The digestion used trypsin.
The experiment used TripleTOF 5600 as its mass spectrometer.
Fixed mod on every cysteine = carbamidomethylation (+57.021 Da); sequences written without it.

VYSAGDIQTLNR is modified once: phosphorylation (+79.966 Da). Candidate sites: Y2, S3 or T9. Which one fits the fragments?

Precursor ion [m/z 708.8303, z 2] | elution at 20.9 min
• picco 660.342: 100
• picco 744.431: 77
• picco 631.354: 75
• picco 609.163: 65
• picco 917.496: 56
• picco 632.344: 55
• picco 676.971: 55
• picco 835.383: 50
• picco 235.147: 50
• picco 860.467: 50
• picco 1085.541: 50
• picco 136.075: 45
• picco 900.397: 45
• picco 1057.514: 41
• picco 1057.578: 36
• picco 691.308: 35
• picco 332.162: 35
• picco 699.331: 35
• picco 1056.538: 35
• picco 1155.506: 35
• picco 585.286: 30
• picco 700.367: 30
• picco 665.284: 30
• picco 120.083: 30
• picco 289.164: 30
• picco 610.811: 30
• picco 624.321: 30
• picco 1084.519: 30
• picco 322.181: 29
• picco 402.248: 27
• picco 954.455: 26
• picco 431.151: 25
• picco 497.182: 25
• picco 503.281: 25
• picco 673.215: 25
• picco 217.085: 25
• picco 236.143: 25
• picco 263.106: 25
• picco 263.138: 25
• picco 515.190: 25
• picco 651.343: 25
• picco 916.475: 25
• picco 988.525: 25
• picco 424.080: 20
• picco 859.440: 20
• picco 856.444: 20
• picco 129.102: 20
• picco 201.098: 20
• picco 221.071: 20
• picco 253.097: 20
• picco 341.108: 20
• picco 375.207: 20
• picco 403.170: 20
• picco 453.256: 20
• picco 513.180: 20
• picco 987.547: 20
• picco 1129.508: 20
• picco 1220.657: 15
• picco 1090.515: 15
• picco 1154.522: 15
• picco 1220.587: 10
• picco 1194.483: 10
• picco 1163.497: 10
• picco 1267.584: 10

The evidence from b2 at 263.138 and y10 at 1154.522 fits S3 and not Y2. The evidence from y5 at 631.354, b6 at 673.215 and y6 at 744.431 fits S3 and not T9. Position of the modification: S3. Written out: VYS[+79.9663]AGDIQTLNR.

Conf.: 0.99
Fragment assignments: imm Y (136.075); a2 (235.147); b2 (263.138); y2 (289.164); b3-H3PO4 (332.162); y3 (402.248); y5 (631.354); b6 (673.215); y6 (744.431); y8 (916.475); y10-H3PO4 (1056.538); y10 (1154.522)